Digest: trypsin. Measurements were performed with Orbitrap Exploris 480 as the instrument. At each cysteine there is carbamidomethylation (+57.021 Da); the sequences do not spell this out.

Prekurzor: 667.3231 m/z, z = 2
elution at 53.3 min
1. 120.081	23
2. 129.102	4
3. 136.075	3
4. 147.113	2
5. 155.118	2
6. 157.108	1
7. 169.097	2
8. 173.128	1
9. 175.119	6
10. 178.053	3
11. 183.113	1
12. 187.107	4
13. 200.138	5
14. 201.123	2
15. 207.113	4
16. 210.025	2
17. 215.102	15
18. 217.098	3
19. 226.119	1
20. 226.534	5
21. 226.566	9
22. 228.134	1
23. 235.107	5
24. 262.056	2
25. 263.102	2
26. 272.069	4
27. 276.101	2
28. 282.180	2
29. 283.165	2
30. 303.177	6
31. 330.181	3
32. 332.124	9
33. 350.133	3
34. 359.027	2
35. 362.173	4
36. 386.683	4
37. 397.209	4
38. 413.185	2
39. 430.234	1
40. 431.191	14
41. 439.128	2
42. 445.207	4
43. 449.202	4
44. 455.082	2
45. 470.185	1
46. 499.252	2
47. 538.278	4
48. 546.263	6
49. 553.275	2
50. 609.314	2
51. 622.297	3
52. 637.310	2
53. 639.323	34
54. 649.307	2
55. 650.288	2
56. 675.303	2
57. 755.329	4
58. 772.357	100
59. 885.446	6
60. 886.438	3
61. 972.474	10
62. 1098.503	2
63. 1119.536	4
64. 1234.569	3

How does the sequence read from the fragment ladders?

Precursor: m/z 667.3231; charge: 2+; neutral mass: 1332.632 Da.

The y series is read from the C-terminus and starts from water plus a proton (19.018):
y1 175.119: +156.101 = R
y2 303.177: +128.058 = Q
y4 546.263: +243.086 = possibly D + Q, or E + N, or G + W (order not shown)
y5 675.303: +129.040 = E
y6 772.357: +97.054 = P
y7 885.446: +113.089 = L/I
y8 972.474: +87.028 = S
y9 1119.536: +147.062 = F
y10 1234.569: +115.033 = D
MH+ minus the last y ion: 99.07 = V

Beginning at a proton (1.007), read the b ions from the N-terminus:
b2 215.102: +214.095 = possibly D + V (order not shown)
b3 362.173: +147.071 = F
b4 449.202: +87.029 = S

Partial sequence: VDFSLPE(243.086 Da)QR. L = Leu or Ile.

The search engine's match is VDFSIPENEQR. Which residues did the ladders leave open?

NE weighs 243.086, for the gap of 243.086.
The whole peptide comes to 1332.631 Da, against 1332.632 measured.

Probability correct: 99%
Peaks accounted for: y6 at 772.357, imm F at 120.081, b2 at 215.102, b4-H2O at 431.191, y8 at 972.474, int(DFS-H2O) at 332.124, y7 at 885.446, y2 at 303.177, y4 at 546.263, y1 at 175.119, int(FS) at 235.107, b3 at 362.173, y9 at 1119.536, y6^2 at 386.683, y6-NH3 at 755.329, b4 at 449.202, int(FS-CO) at 207.113, a2 at 187.107, int(DFS) at 350.133, int(FS-H2O) at 217.098, y10 at 1234.569, int(SI) at 201.123, int(DF) at 263.102, y5 at 675.303, int(SI-H2O) at 183.113, y1-H2O at 157.108, int(PENE) at 470.185, int(SI-CO) at 173.128